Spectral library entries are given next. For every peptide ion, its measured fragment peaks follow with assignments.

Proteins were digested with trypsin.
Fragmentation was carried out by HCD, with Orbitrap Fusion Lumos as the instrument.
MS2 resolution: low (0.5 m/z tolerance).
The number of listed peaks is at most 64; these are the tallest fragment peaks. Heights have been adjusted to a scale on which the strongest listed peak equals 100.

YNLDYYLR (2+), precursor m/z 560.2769
175.12	15	y1
181.14	3	?
185.10	4	?
191.11	3	?
199.19	3	?
200.13	6	?
228.24	4	?
230.12	3	?
233.07	35	?
234.01	4	?
243.11	3	?
250.12	8	a2
260.23	3	b2-H2O
261.09	21	b2-NH3
262.25	4	?
271.08	4	?
278.12	47	b2
279.16	7	?
288.25	9	y2
346.18	23	?
347.30	4	?
374.15	4	b3-NH3
389.26	5	?
392.07	3	?
417.26	6	?
434.25	3	y3-NH3
443.24	4	?
451.32	19	y3
452.35	5	y3 M+1
461.39	4	?
462.35	6	?
489.27	8	b4-NH3
506.22	3	b4
516.35	4	?
517.20	3	?
527.35	4	?
542.41	8	?
545.39	4	?
551.77	4	?
555.34	5	?
556.43	8	?
614.38	72	y4
615.33	23	y4 M+1
719.58	3	?
729.40	75	y5
730.41	27	y5 M+1
744.46	5	?
745.51	5	?
747.51	6	?
818.57	4	?
842.48	100	y6
843.45	40	y6 M+1
844.28	5	?
852.43	4	?
859.54	16	?
860.53	9	?
892.46	4	?
907.39	5	?
939.53	16	y7-NH3
940.51	11	y7-NH3 M+1
956.47	43	y7
957.47	26	y7 M+1
1006.56	7	?
1007.59	7	?
Match confidence: 0.99

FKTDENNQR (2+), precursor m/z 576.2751
175.11	2	y1
231.18	3	?
258.18	2	b2-H2O
259.16	3	b2-NH3
276.20	17	b2
277.22	2	?
315.20	1	?
355.15	1	?
377.31	3	b3
417.28	2	y3
485.39	1	?
492.36	2	b4
493.68	3	?
494.37	5	?
502.97	27	y8(2+)
503.79	1	?
507.92	2	?
514.36	1	?
531.36	7	y4
532.33	1	y4 M+1
544.48	2	?
558.56	2	?
559.39	2	?
567.51	19	p-H2O(2+)
568.38	3	?
642.35	1	?
643.37	1	?
660.39	16	y5
661.35	5	y5 M+1
724.65	1	?
775.41	22	y6
776.37	7	y6 M+1
832.39	3	b7-NH3
858.42	11	y7-H2O
859.40	8	?
860.38	1	?
876.48	100	y7
877.43	42	y7 M+1
878.54	2	?
886.39	1	?
1004.54	2	y8
1005.58	1	y8 M+1
Match confidence: 0.99

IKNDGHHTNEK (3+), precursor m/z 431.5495
204.16	8	?
208.98	31	?
211.06	12	?
314.60	11	y5(2+)
317.09	7	?
319.00	9	?
320.95	14	?
327.02	9	?
337.05	7	?
340.95	11	?
342.12	8	?
343.09	47	?
343.99	13	?
344.97	38	?
345.99	11	?
358.18	9	?
359.12	13	?
359.98	12	?
360.97	100	?
362.02	22	?
382.85	8	?
388.24	19	?
390.20	8	y3
394.04	18	y10(3+)
394.90	12	?
396.13	10	?
396.98	7	?
405.02	6	?
411.73	21	y7(2+)
412.71	15	?
414.15	37	?
415.00	30	?
416.03	11	?
419.72	9	?
424.22	6	?
452.91	10	?
460.29	10	?
469.43	9	y8(2+)
474.31	12	y4-NH3
491.34	15	y4
500.34	11	?
508.57	13	?
509.35	15	b9(2+)
517.54	37	?
518.34	28	?
526.47	71	y9(2+)
552.37	8	?
561.21	6	?
564.69	8	?
572.95	11	?
573.91	8	?
581.56	35	?
582.28	13	?
583.03	6	?
590.55	79	y10(2+)
591.40	16	?
610.33	6	y5-H2O
628.35	25	y5
629.37	11	y5 M+1
822.49	8	y7
823.44	6	?
937.42	8	y8
1033.46	7	y9-H2O
1051.43	7	y9
Match confidence: 0.99

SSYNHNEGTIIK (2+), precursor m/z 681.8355
226.09	17	?
260.20	53	y2
261.13	40	?
301.18	20	?
320.15	21	b3-H2O
366.13	17	?
373.33	17	y3
395.20	18	?
396.13	28	?
404.28	29	?
456.29	41	y8(2+)
468.52	23	?
478.06	35	?
486.74	32	?
496.24	22	?
504.79	20	?
513.38	56	y9(2+) or y5-H2O
518.28	20	?
531.38	25	y5
536.26	27	?
543.44	20	?
554.21	18	?
561.47	33	?
573.41	20	?
586.26	29	?
589.28	29	b5
594.89	60	y10(2+)
602.79	17	?
618.17	23	?
629.31	27	?
638.42	41	y11(2+)
642.36	91	?
645.44	17	?
660.39	35	y6
663.38	36	?
664.42	100	?
673.09	81	p-H2O(2+)
673.99	30	?
703.38	34	b6
774.49	64	y7
832.37	24	b7
889.68	27	?
903.38	23	?
911.52	65	y8
912.54	31	y8 M+1
929.39	18	?
955.45	28	?
962.53	31	?
972.49	89	?
973.40	61	?
974.46	35	?
990.43	87	b9
991.49	47	b9 M+1
1025.45	24	y9
1026.56	22	?
1061.48	37	?
1062.48	17	?
1085.51	39	b10-H2O
1086.49	35	?
1103.52	91	b10
1104.52	39	b10 M+1
1188.59	21	y10
1190.81	16	?
1216.73	31	b11
Match confidence: 0.99